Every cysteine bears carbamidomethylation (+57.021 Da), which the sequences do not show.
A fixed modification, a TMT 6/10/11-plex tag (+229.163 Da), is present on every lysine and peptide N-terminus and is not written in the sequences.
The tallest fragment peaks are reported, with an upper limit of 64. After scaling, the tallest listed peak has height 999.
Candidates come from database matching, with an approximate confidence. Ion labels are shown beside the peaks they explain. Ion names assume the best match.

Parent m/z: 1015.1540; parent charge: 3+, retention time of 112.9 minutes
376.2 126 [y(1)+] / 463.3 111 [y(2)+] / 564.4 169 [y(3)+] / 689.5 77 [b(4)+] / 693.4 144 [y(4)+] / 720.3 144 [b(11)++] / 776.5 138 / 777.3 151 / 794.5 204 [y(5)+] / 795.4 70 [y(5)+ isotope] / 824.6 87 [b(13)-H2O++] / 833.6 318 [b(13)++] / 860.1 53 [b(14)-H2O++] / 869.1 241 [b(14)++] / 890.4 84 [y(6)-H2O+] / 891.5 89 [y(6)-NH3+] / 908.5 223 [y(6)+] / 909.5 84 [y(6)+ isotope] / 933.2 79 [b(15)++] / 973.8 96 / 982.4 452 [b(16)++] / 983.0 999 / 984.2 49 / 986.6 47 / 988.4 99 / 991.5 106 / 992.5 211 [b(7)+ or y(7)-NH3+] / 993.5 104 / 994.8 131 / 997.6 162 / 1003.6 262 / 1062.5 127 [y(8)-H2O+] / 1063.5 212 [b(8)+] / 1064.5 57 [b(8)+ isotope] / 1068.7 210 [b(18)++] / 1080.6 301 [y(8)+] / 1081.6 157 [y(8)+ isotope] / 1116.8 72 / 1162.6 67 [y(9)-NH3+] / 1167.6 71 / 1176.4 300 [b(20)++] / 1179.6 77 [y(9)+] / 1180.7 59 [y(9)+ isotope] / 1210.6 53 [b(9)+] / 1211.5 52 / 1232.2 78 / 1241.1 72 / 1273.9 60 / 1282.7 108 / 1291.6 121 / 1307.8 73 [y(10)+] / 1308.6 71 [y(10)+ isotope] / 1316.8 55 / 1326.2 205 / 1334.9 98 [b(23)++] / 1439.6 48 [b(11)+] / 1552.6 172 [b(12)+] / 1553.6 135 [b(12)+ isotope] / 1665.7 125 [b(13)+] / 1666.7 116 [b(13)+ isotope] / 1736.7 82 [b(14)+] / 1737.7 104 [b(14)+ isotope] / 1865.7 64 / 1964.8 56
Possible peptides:
  NDDDSSEAM[+15.9949]NDILAQVATNTETSK (prob. 99%)
Molecular formula: C117[13C]8H205N31[15N]2O52S
Theoretical neutral mass: 3042.4341 Da
Error: +2.0 ppm
Bonds covered: 15 of 23
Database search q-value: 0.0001
Protein's organism: Homo sapiens
Precursor neutral mass: 3042.440 Da
Order not shown by the fragments: N1-D4, S5-A8, N10-D11, A17-T18

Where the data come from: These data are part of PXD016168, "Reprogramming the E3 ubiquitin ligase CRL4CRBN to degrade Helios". The sample is from Homo sapiens. Sample conditions: run type: fraction series; strain: Jurkat; material: cells; health: T-cell acute lymphoblastic leukemia cell line; time: 4 hours; tmt channels: vehicle (DMSO) x3, ALV1 1 µM, ALV2 1 µM; fraction: 3. The protease here was trypsin. Instrument used: Orbitrap Fusion Lumos. Fragmentation used: CID. Expect fragment mass errors of up to 0.5 m/z.